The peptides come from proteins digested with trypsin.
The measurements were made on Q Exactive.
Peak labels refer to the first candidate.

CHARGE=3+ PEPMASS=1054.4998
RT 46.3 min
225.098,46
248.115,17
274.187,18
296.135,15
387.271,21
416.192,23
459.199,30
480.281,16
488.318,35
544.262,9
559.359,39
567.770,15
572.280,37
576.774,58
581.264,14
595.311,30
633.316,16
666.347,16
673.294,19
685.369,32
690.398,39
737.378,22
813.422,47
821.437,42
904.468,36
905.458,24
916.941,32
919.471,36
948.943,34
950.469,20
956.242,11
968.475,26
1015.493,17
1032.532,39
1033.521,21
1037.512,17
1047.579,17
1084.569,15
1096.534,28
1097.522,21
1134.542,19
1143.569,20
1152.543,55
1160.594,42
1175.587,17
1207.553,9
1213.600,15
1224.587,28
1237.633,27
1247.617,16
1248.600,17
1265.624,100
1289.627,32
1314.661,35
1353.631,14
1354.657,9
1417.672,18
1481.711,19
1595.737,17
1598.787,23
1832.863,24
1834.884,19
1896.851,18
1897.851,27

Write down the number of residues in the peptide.
Length: 27 residues.

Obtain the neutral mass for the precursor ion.
First m/z − 1.00728, then × 3: 3160.478 Da.

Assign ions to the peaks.
225.098 is b2 | 274.187 is y2 | 296.135 is b3 | 387.271 is y3 | 416.192 is internal PGFN | 459.199 is b4 | 488.318 is y4 | 559.359 is y5 | 567.770 is b10-18^2 | 572.280 is b5 | 576.774 is b10^2 | 633.316 is b11^2 | 673.294 is internal PGFNQE | 685.369 is b6 | 690.398 is y6 | 813.422 is b7 | 821.437 is y7 | 904.468 is y8-64 | 916.941 is y16-64^2 | 948.943 is y16^2 | 968.475 is y8 | 1032.532 is y9-64 | 1037.512 is b9 | 1096.534 is y9 | 1097.522 is b19^2 | 1134.542 is b10-18 | 1152.543 is b10 | 1160.594 is y10-64 | 1207.553 is y10-17 | 1224.587 is y10 | 1237.633 is a11 | 1247.617 is b11-18 | 1248.600 is b11-17 | 1265.624 is b11 | 1289.627 is y11-64 | 1353.631 is y11 | 1595.737 is y13

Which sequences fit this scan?
HSAYILQHSDLPGFNQEQQM(ox)MMATLVR
Chance of being right: 95%
Lower-ranked matches: nothing close